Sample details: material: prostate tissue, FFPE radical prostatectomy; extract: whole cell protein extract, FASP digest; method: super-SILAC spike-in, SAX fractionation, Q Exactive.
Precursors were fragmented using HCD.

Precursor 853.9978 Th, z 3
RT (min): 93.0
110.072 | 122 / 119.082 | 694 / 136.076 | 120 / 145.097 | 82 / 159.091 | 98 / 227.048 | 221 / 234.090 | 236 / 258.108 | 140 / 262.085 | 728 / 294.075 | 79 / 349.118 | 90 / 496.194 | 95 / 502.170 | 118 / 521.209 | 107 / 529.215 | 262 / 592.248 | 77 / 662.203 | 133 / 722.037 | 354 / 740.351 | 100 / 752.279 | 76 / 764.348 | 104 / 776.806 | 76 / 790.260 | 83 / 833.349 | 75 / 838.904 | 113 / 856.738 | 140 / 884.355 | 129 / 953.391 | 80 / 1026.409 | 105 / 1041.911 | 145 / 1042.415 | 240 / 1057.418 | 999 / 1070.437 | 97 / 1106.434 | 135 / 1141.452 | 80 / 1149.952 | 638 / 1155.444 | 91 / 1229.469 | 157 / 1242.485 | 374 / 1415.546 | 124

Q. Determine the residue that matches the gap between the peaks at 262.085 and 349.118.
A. The residue matching the gap of 87.033 is serine (S), residue mass 87.032.

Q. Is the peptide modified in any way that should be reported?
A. Yes: carbamidomethylation on C2, carbamidomethylation on C5, carbamidomethylation on C17 and carbamidomethylation on C20.

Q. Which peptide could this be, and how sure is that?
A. TC[Carbamidomethyl]SEC[Carbamidomethyl]QELHWGDPGLQC[Carbamidomethyl]HAC[Carbamidomethyl]D
Confidence in the match: 0.99
Alternatives: none

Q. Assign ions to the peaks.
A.
ion	m/z
imm. H	110.072
imm. W	159.091
a2+	234.090
internal QE	258.108
b2+	262.085
y2+	294.075
b3+	349.118
internal HWGD	496.194
y4+	502.170
y9++	529.215
y5+	662.203
b12++	752.279
y13++	776.806
y6+	790.260
y14++	833.349
y16-NH3++	953.391
y17++	1041.911
y17++ 13C	1042.415
y9+	1057.418
y18++	1106.434
y19++	1149.952
y11+	1229.469
y12+	1415.546

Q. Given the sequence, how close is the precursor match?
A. Calculated m/z: 853.9963; error: +1.7 ppm.